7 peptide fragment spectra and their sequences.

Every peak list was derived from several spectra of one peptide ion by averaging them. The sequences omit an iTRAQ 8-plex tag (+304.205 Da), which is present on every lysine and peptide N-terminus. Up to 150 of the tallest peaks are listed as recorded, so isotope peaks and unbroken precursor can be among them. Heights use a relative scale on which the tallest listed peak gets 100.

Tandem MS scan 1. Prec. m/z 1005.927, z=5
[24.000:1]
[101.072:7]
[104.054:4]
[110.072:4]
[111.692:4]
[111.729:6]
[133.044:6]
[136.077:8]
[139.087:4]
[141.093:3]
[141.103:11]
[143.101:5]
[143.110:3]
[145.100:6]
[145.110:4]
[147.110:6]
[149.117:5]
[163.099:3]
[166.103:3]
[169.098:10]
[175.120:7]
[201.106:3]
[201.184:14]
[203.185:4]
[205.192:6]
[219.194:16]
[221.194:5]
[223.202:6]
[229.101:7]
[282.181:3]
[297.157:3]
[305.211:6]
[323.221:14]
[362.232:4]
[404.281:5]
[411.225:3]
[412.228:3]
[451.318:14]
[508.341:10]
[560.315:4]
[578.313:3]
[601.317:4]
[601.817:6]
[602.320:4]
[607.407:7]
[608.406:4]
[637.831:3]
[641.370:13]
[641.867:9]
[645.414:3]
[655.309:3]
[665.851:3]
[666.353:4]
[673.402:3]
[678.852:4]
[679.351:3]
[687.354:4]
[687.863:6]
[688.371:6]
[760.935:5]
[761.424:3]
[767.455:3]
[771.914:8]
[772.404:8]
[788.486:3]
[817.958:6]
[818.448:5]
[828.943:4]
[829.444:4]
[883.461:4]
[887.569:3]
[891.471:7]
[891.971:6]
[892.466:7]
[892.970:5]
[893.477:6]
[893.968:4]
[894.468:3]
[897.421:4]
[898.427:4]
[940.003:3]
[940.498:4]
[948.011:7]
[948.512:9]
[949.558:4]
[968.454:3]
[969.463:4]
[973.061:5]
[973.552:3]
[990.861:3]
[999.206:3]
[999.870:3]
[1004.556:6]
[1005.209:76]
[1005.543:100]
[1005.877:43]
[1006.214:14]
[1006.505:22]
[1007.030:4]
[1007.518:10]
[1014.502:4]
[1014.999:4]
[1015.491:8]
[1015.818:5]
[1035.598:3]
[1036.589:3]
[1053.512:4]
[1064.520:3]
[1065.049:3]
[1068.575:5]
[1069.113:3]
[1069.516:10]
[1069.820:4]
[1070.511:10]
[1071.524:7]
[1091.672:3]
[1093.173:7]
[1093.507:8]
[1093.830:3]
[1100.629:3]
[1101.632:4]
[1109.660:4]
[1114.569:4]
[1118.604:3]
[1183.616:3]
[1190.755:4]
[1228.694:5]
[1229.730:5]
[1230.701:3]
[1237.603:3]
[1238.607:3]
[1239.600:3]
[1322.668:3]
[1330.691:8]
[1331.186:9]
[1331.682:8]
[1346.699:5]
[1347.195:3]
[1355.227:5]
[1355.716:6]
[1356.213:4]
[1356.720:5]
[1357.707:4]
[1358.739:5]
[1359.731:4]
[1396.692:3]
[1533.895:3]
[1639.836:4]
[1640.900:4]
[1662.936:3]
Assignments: 451.318 -> y1, 1109.660 -> y7, 1330.691 -> y21^2+, 578.313 -> b3, 641.370 -> b7^2+, 760.935 -> b10^2+, 817.958 -> b12^2+, 891.471 -> b13^2+, 948.011 -> b14^2+, 1068.575 -> b16^2+, 1183.616 -> b18^2+, 1091.672 -> y7-18, 1237.603 -> y19-18^2+, 560.315 -> b3-18, 1322.668 -> b21-18^2+, 101.072 -> Imm-Q, 104.054 -> Imm-M, 110.072 -> Imm-H, 305.211 -> cleaved tag, 641.867 -> b7^2+ isotope, 761.424 -> b10^2+ isotope, 818.448 -> b12^2+ isotope, 891.971 -> b13^2+ isotope, 892.466 -> b13^2+ 2nd isotope, 892.970 -> b13^2+ 3rd isotope, 948.512 -> b14^2+ isotope, 1331.186 -> y21^2+ isotope, 1331.682 -> y21^2+ 2nd isotope
Peptide: TGDVDGKPAAGGM[+15.9949]LLQVMPAQNAQQDDFDHLATLTETIK - probable, 85%
Protein: 33 kDa chaperonin (hslO, P0A6Y5) | Order not fixed by the main ion series: T1-D3, V4-K7, P8-A10, L15-Q16, V17-M18, P19-A32, T33-I38

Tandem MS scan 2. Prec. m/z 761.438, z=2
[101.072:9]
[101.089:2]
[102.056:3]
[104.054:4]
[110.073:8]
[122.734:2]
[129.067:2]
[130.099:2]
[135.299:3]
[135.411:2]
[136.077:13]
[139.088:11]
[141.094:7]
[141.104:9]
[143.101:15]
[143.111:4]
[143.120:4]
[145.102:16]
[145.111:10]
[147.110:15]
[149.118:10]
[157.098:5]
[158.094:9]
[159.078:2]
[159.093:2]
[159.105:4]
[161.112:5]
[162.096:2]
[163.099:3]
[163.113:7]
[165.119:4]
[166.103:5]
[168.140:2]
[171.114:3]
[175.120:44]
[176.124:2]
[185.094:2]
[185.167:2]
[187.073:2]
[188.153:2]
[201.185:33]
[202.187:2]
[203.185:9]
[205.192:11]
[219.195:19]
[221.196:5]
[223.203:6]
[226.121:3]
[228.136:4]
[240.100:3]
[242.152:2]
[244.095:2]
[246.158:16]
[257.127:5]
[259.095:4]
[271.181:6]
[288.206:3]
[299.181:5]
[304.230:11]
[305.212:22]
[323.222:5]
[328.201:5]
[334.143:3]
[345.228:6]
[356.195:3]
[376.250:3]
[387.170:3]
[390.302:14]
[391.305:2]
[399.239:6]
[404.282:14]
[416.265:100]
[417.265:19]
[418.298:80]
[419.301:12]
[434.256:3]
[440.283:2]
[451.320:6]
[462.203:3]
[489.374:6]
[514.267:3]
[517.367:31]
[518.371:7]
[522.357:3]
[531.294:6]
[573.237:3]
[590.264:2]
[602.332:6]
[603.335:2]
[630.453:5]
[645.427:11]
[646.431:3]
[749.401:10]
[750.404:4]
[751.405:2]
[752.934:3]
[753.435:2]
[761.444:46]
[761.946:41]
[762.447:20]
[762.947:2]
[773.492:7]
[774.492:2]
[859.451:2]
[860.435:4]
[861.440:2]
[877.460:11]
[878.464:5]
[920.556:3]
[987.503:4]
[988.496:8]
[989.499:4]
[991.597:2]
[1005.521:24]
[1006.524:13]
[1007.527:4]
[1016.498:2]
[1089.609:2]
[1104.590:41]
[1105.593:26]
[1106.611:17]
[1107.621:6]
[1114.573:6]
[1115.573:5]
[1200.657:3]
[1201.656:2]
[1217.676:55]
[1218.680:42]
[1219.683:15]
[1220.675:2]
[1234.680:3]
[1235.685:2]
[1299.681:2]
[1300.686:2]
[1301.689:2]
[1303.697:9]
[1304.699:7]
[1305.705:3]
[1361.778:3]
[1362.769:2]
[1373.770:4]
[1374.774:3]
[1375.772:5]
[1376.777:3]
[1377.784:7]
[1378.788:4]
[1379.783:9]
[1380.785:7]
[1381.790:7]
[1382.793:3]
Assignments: 175.120 -> y1, 288.206 -> y2, 345.228 -> y3, 416.265 -> y4, 531.294 -> y5, 602.332 -> y6, 749.401 -> y7, 877.460 -> y8, 1005.521 -> y9, 1104.590 -> y10, 418.298 -> b1, 517.367 -> b2, 645.427 -> b3, 773.492 -> b4, 920.556 -> b5, 991.597 -> b6, 1234.680 -> b9, 158.094 -> y1-17, 271.181 -> y2-17, 328.201 -> y3-17, 399.239 -> y4-17, 514.267 -> y5-17, 859.451 -> y8-18, 860.435 -> y8-17, 987.503 -> y9-18, 988.496 -> y9-17, 390.302 -> a1, 489.374 -> a2, 752.934 -> p-17^2+, 761.444 -> p^2+, 129.067 -> AG internal, 143.120 -> GI-28 internal, 159.078 -> AD-28 internal, 171.114 -> GI internal, 187.073 -> AD internal, 228.136 -> VQ internal, 242.152 -> AGI internal, 244.095 -> DAG internal, 257.127 -> QQ internal, 334.143 -> FAD internal, 356.195 -> VQQ internal, 462.203 -> QFAD internal, 101.072 -> Imm-Q, 305.212 -> cleaved tag, 176.124 -> y1 isotope, 391.305 -> a1 isotope, 417.265 -> y4 isotope, 419.301 -> b1 isotope, 518.371 -> b2 isotope, 603.335 -> y6 isotope, 646.431 -> b3 isotope, 750.404 -> y7 isotope, 751.405 -> y7 2nd isotope, 753.435 -> p-17^2+ isotope, 761.946 -> p^2+ isotope, 762.447 -> p^2+ 2nd isotope, 762.947 -> p^2+ 3rd isotope, 774.492 -> b4 isotope, 861.440 -> y8-17 isotope, 878.464 -> y8 isotope, 989.499 -> y9-17 isotope, 1006.524 -> y9 isotope, 1007.527 -> y9 2nd isotope, 1105.593 -> y10 isotope, 1106.611 -> y10 2nd isotope, 1107.621 -> y10 3rd isotope, 1235.685 -> b9 isotope
Peptide: LVQQFADAGIR - confident, 99%
Protein: Translation initiation factor IF-2 (infB, P0A705) | Order not fixed by the main ion series: none

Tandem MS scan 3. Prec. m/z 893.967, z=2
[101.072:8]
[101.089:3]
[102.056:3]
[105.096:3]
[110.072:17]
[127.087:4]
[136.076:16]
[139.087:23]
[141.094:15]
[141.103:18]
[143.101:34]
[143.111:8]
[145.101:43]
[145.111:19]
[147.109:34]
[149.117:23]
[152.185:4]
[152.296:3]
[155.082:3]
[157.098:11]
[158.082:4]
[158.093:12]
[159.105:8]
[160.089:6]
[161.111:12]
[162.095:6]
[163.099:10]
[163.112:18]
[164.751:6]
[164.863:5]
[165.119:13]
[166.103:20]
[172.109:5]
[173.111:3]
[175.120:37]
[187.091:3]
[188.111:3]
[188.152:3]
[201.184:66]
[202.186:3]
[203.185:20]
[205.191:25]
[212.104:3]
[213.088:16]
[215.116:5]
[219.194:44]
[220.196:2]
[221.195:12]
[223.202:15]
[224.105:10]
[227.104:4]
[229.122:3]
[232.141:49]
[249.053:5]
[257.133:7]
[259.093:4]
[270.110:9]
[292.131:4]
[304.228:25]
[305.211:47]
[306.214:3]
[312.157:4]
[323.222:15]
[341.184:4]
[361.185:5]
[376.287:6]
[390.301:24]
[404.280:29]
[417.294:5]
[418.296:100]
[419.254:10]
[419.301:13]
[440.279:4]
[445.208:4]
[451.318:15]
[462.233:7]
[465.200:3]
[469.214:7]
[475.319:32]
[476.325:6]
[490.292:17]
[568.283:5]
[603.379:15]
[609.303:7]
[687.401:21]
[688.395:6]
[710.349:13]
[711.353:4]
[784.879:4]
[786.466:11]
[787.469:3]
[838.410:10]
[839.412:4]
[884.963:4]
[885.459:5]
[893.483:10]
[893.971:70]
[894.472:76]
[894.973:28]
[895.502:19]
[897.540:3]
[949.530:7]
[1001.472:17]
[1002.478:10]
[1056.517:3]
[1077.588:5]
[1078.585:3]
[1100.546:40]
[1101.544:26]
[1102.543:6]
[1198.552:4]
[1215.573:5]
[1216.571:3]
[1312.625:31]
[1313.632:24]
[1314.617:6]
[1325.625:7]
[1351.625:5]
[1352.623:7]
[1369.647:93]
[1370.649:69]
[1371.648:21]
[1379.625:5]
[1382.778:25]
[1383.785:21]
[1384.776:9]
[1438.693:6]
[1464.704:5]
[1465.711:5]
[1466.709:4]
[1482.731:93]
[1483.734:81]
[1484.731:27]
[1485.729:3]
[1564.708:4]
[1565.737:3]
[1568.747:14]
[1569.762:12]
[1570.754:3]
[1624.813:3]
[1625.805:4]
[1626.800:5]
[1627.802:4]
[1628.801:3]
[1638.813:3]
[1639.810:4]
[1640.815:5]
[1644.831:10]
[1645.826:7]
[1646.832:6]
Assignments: 175.120 -> y1, 232.141 -> y2, 361.185 -> y3, 462.233 -> y4, 609.303 -> y5, 710.349 -> y6, 838.410 -> y7, 1001.472 -> y8, 1100.546 -> y9, 1215.573 -> y10, 1312.625 -> y11, 1369.647 -> y12, 418.296 -> b1, 475.319 -> b2, 687.401 -> b4, 786.466 -> b5, 949.530 -> b6, 1077.588 -> b7, 158.093 -> y1-17, 215.116 -> y2-17, 445.208 -> y4-17, 1198.552 -> y10-17, 1351.625 -> y12-18, 1352.623 -> y12-17, 390.301 -> a1, 884.963 -> p-18^2+, 893.971 -> p^2+, 270.110 -> GPD internal, 312.157 -> PDV internal, 101.072 -> Imm-Q, 102.056 -> Imm-E, 136.076 -> Imm-Y, 305.211 -> cleaved tag, 306.214 -> cleaved tag isotope, 419.301 -> b1 isotope, 476.325 -> b2 isotope, 688.395 -> b4 isotope, 711.353 -> y6 isotope, 787.469 -> b5 isotope, 839.412 -> y7 isotope, 885.459 -> p-18^2+ isotope, 894.472 -> p^2+ isotope, 894.973 -> p^2+ 2nd isotope, 1002.478 -> y8 isotope, 1078.585 -> b7 isotope, 1101.544 -> y9 isotope, 1102.543 -> y9 2nd isotope, 1216.571 -> y10 isotope, 1313.632 -> y11 isotope, 1314.617 -> y11 2nd isotope, 1370.649 -> y12 isotope, 1371.648 -> y12 2nd isotope
Peptide: LGPDVYQTFTEGR - confident, 99%
Protein: Probable dimethyl sulfoxide reductase chain YnfF (ynfF, P77783) | Order not fixed by the main ion series: none

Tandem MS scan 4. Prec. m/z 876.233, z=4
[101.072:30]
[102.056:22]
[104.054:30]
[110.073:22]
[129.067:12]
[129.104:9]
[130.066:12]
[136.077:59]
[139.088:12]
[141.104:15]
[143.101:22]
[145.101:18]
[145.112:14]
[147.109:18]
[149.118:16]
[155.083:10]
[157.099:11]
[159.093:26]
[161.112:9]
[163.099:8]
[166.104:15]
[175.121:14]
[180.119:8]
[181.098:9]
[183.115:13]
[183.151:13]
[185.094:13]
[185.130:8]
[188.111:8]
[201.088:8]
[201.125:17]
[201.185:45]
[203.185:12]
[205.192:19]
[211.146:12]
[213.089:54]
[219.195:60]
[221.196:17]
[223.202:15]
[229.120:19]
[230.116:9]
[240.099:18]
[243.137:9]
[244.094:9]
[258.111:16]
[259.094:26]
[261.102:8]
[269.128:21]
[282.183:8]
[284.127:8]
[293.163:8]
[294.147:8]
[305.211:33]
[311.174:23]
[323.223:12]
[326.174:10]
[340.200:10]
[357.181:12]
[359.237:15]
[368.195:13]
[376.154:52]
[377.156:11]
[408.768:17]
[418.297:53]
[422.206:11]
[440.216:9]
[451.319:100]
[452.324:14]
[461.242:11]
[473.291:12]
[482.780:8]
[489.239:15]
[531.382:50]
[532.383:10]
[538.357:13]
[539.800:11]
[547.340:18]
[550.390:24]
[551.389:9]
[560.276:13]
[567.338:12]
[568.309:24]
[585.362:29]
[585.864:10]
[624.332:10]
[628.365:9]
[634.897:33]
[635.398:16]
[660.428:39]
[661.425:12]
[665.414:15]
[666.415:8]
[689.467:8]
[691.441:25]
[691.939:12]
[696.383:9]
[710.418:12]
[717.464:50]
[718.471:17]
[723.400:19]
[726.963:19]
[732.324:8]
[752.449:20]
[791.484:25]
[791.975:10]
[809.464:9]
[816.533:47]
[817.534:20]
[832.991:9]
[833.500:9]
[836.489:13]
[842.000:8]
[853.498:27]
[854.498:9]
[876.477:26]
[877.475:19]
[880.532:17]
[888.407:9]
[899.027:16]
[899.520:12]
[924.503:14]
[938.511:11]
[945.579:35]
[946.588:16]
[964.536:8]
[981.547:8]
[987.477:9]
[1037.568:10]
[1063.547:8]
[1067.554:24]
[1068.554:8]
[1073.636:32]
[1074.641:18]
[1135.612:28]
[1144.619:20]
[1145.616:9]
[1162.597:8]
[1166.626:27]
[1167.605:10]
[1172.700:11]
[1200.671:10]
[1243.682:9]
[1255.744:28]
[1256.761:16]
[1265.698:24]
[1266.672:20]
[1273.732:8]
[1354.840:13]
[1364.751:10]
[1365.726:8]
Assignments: 451.319 -> y1, 550.390 -> y2, 665.414 -> y3, 752.449 -> y4, 853.498 -> y5, 981.547 -> y6, 1144.619 -> y7, 1243.682 -> y8, 418.297 -> b1, 531.382 -> b2, 717.464 -> b3, 816.533 -> b4, 945.579 -> b5, 1073.636 -> b6, 1172.700 -> b7, 532.383 -> y2-18, 964.536 -> y6-17, 1255.744 -> b8-18, 689.467 -> a3, 357.181 -> VEQ internal, 376.154 -> PDY internal, 489.239 -> PDYL internal, 560.276 -> PDYLA internal, 101.072 -> Imm-Q, 102.056 -> Imm-E, 136.077 -> Imm-Y, 159.093 -> Imm-W, 305.211 -> cleaved tag, 377.156 -> PDY internal isotope, 452.324 -> y1 isotope, 551.389 -> y2 isotope, 666.415 -> y3 isotope, 718.471 -> b3 isotope, 817.534 -> b4 isotope, 854.498 -> y5 isotope, 946.588 -> b5 isotope, 1074.641 -> b6 isotope, 1145.616 -> y7 isotope, 1256.761 -> b8-18 isotope
Peptide: LLWVEQVTVPDYLAGNGVVYQTSDVK - confident, 99%
Protein: Intermembrane transport lipoprotein PqiC (pqiC, P0AB10) | Order not fixed by the main ion series: T8-V18

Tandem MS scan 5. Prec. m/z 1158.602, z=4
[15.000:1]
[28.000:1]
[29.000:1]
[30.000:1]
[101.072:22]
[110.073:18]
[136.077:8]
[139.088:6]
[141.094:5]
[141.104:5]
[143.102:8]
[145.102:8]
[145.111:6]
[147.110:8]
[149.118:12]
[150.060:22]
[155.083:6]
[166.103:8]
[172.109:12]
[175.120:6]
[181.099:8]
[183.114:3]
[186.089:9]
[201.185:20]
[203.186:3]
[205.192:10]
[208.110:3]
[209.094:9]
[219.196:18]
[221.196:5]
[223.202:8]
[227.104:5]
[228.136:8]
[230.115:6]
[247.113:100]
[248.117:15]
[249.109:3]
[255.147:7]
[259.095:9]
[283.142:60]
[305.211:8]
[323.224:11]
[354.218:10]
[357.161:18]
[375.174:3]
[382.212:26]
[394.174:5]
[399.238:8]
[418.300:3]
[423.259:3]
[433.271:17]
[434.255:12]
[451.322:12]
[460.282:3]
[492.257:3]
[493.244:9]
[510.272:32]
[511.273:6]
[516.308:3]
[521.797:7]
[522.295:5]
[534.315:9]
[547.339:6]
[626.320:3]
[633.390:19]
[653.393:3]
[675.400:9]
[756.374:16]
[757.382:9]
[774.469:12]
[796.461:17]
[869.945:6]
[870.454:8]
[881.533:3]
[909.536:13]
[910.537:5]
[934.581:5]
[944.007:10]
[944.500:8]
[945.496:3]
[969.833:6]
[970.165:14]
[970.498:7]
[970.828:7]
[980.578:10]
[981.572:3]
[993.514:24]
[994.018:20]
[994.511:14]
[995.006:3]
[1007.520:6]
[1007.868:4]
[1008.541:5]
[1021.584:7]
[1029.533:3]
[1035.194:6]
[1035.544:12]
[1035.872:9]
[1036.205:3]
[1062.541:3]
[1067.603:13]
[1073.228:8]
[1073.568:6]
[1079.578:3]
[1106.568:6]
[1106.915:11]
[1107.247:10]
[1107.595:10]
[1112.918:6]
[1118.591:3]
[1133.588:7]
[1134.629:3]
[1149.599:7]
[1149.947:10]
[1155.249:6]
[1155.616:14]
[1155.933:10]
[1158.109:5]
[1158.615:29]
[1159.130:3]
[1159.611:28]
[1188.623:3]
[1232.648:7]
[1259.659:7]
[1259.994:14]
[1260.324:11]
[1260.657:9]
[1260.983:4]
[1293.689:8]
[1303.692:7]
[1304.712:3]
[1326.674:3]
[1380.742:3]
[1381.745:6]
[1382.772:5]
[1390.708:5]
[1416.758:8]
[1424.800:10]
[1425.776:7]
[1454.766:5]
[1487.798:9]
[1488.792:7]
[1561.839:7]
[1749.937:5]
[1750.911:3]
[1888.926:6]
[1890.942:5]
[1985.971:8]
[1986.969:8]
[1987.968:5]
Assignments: 150.060 -> y1, 247.113 -> y2, 375.174 -> y3, 756.374 -> y7, 433.271 -> b1, 534.315 -> b2, 633.390 -> b3, 796.461 -> b4, 909.536 -> b5, 980.578 -> b6, 1067.603 -> b7, 1293.689 -> b9, 1380.742 -> b10, 1749.937 -> b13, 944.007 -> b14^2+, 993.514 -> b15^2+, 969.833 -> b23^3+, 1007.520 -> b24^3+, 1155.249 -> b28^3+, 1888.926 -> b31^2+, 1259.659 -> b31^3+, 357.161 -> y3-18, 516.308 -> b2-18, 1134.629 -> b17-18^2+, 1381.745 -> b21-17^2+, 881.533 -> a5, 1158.615 -> p^4+, 283.142 -> PGQ internal, 382.212 -> VPGQ internal, 510.272 -> PGQVQ internal, 101.072 -> Imm-Q, 110.073 -> Imm-H, 136.077 -> Imm-Y, 305.211 -> cleaved tag, 248.117 -> y2 isotope, 511.273 -> PGQVQ internal isotope, 757.382 -> y7 isotope, 910.537 -> b5 isotope, 944.500 -> b14^2+ isotope, 970.165 -> b23^3+ isotope, 970.498 -> b23^3+ 2nd isotope, 970.828 -> b23^3+ 3rd isotope, 981.572 -> b6 isotope, 994.018 -> b15^2+ isotope, 994.511 -> b15^2+ 2nd isotope, 995.006 -> b15^2+ 3rd isotope, 1007.868 -> b24^3+ isotope, 1259.994 -> b31^3+ isotope, 1260.324 -> b31^3+ 2nd isotope, 1260.657 -> b31^3+ 3rd isotope
Peptide: QTVYIASPESQQIHVWNLNHEGALTLTQVVDVPGQVQPM - confident, 99%
Protein: 6-phosphogluconolactonase (pgl, P52697) | Order not fixed by the main ion series: P8-E9, Q11-I13, W16-A23, T25-Q28, V29-D31, P33-V36

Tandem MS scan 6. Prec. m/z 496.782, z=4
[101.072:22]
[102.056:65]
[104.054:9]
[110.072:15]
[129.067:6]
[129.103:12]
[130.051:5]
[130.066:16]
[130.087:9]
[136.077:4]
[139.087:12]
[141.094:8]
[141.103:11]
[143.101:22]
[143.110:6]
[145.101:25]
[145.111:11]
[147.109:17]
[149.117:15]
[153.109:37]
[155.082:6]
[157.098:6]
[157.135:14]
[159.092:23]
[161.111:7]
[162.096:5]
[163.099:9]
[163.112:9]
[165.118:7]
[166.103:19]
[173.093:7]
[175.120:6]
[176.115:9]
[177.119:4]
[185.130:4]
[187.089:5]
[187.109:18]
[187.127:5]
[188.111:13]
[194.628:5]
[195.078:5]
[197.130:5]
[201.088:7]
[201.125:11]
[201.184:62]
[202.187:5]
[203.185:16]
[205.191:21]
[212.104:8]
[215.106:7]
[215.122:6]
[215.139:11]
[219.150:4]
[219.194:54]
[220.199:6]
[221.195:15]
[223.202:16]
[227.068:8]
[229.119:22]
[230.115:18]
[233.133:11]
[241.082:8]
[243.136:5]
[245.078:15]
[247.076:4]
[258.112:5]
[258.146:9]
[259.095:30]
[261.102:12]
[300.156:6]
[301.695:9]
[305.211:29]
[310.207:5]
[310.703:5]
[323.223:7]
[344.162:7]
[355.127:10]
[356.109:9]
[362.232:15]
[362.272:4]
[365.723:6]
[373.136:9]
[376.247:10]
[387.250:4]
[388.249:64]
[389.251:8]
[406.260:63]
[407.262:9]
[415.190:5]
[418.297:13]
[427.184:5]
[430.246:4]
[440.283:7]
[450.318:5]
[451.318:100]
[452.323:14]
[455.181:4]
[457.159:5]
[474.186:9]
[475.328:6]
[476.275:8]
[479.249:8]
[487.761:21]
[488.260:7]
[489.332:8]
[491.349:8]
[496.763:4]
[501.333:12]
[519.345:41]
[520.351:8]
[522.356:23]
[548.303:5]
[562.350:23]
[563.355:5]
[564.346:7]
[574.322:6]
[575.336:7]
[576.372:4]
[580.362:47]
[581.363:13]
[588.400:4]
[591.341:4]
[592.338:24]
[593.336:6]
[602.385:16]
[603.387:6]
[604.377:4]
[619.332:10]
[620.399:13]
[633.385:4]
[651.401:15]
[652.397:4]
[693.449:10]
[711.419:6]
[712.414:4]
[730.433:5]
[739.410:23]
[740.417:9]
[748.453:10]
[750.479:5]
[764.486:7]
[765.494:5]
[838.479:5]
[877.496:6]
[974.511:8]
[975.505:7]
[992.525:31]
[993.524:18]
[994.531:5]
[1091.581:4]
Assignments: 451.318 -> y1, 580.362 -> y2, 693.449 -> y3, 764.486 -> y4, 406.260 -> b1, 519.345 -> b2, 620.399 -> b3, 748.453 -> b4, 877.496 -> b5, 992.525 -> b6, 1091.581 -> b7, 562.350 -> y2-18, 501.333 -> b2-18, 602.385 -> b3-18, 730.433 -> b4-18, 974.511 -> b6-18, 491.349 -> a2, 300.156 -> VEA internal, 355.127 -> QED-18 internal, 373.136 -> QED internal, 415.190 -> DVEA internal, 474.186 -> TQED internal, 101.072 -> Imm-Q, 102.056 -> Imm-E, 305.211 -> cleaved tag, 407.262 -> b1 isotope, 452.323 -> y1 isotope, 520.351 -> b2 isotope, 563.355 -> y2-18 isotope, 581.363 -> y2 isotope, 603.387 -> b3-18 isotope, 765.494 -> y4 isotope, 975.505 -> b6-18 isotope, 993.524 -> b6 isotope, 994.531 -> b6 2nd isotope
Peptide: TLTQEDVEALEK - confident, 99%
Protein: Threonine--tRNA ligase (thrS, P0A8M3) | Order not fixed by the main ion series: none

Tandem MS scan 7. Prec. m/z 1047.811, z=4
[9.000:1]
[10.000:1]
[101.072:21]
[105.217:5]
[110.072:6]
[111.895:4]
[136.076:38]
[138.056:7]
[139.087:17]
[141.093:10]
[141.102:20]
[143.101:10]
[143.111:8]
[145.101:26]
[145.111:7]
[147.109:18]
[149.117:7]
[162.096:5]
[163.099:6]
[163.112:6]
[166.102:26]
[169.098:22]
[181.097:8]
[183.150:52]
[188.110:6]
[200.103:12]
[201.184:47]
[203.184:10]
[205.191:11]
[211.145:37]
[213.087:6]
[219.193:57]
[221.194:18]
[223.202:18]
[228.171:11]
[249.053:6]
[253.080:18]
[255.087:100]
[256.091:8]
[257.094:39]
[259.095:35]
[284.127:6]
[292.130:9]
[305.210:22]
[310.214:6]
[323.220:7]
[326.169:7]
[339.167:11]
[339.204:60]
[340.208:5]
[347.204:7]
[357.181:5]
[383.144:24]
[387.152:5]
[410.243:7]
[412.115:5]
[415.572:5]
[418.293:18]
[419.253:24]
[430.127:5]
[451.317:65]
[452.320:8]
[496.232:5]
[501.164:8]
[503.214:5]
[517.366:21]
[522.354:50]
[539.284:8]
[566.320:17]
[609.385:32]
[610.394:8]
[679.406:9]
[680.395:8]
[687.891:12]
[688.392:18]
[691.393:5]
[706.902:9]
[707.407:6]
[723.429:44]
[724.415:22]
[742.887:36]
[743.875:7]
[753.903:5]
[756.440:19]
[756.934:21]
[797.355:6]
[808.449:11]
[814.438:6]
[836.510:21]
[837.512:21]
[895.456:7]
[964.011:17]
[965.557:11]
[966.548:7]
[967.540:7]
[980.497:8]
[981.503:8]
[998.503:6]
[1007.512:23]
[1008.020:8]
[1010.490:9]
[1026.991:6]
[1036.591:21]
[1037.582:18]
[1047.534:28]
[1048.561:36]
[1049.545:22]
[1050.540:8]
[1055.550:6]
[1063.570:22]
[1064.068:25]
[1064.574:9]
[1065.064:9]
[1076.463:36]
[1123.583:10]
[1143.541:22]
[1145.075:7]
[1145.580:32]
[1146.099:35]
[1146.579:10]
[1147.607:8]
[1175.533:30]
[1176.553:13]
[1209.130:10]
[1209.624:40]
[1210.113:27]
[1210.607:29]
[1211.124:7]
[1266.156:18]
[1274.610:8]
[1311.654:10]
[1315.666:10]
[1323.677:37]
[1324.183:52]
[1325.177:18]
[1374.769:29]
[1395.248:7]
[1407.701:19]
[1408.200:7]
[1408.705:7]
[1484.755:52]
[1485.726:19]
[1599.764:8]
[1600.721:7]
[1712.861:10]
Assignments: 451.317 -> y1, 522.354 -> y2, 609.385 -> y3, 723.429 -> y4, 836.510 -> y5, 965.557 -> y6, 1036.591 -> y7, 1374.769 -> y10, 687.891 -> y10^2+, 419.253 -> b1, 566.320 -> b2, 679.406 -> b3, 808.449 -> b4, 980.497 -> b6, 706.902 -> b7^2+, 756.440 -> b8^2+, 964.011 -> b12^2+, 1007.512 -> b13^2+, 1145.580 -> b15^2+, 1209.624 -> b16^2+, 1266.156 -> b17^2+, 1323.677 -> b18^2+, 1407.701 -> b20^2+, 410.243 -> y5-17^2+, 1147.607 -> y8-17, 1209.130 -> y20-17^2+, 998.503 -> b13-18^2+, 1055.550 -> b14-17^2+, 284.127 -> DPA internal, 326.169 -> IDP internal, 339.204 -> PLQ internal, 357.181 -> QID internal, 539.284 -> PLQAE internal, 101.072 -> Imm-Q, 136.076 -> Imm-Y, 305.210 -> cleaved tag, 340.208 -> PLQ internal isotope, 452.320 -> y1 isotope, 610.394 -> y3 isotope, 688.392 -> y10^2+ isotope, 707.407 -> b7^2+ isotope, 756.934 -> b8^2+ isotope, 837.512 -> y5 isotope, 966.548 -> y6 isotope, 967.540 -> y6 2nd isotope, 981.503 -> b6 isotope, 1008.020 -> b13^2+ isotope, 1037.582 -> y7 isotope, 1146.099 -> b15^2+ isotope, 1210.113 -> b16^2+ isotope, 1210.607 -> b16^2+ 2nd isotope, 1211.124 -> b16^2+ 3rd isotope, 1324.183 -> b18^2+ isotope, 1408.200 -> b20^2+ isotope, 1408.705 -> b20^2+ 2nd isotope
Peptide: NFIEGDKVN[+0.9840]QGDSLYQIDPAPLQAELNSAK - confident, 99%
Protein: Multidrug resistance protein MdtE (mdtE, P37636) | Order not fixed by the main ion series: G5-D6, N9-D12, L14-Y15, P19-A20, P21-Q23

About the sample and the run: Species of origin: Escherichia coli. Acquired with HCD fragmentation.